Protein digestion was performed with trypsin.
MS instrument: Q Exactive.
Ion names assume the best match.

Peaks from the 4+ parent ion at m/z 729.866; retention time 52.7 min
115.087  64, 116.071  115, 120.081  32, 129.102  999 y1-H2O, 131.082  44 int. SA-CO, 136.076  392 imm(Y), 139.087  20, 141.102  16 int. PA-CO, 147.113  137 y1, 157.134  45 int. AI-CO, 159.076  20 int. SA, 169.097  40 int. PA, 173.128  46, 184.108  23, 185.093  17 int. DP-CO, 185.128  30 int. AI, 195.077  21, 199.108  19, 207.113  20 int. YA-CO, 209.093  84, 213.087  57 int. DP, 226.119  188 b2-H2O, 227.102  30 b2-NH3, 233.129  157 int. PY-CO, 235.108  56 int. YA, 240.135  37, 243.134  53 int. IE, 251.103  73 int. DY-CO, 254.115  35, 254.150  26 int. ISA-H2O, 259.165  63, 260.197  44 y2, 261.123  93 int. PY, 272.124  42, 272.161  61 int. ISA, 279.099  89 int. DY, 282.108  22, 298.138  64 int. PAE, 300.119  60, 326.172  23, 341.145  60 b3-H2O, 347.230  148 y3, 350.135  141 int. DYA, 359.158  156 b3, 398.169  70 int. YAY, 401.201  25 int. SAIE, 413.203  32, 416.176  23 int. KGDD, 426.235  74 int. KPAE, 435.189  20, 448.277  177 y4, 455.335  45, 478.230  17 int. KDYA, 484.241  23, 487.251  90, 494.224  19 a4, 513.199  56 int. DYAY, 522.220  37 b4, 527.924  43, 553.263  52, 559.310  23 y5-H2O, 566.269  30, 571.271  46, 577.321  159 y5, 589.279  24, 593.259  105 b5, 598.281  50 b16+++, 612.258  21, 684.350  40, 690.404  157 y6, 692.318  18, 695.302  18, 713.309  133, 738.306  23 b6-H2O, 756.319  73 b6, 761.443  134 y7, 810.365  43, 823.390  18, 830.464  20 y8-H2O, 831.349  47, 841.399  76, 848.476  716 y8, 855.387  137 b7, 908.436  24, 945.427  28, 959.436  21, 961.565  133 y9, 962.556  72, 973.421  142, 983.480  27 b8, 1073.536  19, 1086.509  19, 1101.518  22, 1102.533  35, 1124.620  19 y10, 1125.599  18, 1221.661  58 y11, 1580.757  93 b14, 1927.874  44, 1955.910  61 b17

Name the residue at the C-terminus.
Residue: lysine (K).

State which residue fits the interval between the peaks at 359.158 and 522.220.
They sit 163.062 apart, and that matches tyrosine (Y) (residue mass 163.063).

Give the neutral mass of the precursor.
Using (m/z − 1.00728) × 4, the mass is 2915.435 Da.

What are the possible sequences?
1. DKDYAYVKPAEKGDDPYISAIETSIK (90%)

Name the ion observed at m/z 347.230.
At m/z 347.230 the ion is y3, which denotes the last 3 residues (SIK), charge 1+.